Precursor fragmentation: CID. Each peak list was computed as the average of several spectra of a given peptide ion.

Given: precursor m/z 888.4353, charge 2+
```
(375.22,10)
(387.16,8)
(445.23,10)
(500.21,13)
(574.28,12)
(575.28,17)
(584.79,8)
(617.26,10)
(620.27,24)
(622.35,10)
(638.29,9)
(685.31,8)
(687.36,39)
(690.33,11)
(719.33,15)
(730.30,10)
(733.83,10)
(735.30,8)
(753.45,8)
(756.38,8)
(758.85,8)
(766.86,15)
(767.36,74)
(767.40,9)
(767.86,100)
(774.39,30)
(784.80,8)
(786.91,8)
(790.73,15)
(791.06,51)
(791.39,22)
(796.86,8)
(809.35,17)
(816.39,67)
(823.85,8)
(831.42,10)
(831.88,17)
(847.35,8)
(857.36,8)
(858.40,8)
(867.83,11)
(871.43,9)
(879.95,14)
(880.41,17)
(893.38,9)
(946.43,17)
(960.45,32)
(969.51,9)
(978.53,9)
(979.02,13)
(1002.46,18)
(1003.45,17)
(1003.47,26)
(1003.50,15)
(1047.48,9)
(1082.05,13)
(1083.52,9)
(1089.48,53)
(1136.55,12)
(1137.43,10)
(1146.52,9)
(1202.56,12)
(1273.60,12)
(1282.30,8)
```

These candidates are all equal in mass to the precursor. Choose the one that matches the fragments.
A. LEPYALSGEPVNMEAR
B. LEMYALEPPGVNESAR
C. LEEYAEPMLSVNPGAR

Answer: A

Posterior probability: 99%
Assigned peaks: 767.86 y14++ iso1; 767.36 y14++; 816.39 y7+; 1089.48 y10+; 687.36 b6+; 960.45 b9+; 774.39 b7+; 620.27 y5+; 1002.46 y9+; 831.88 y15++; 1003.45 y9+ iso1; 719.33 y6+; 574.28 b5+; 1273.60 y12+; 1202.56 y11+; 831.42 b8+; 445.23 int PYAL; 756.38 b7-H2O+; 758.85 y14-NH3++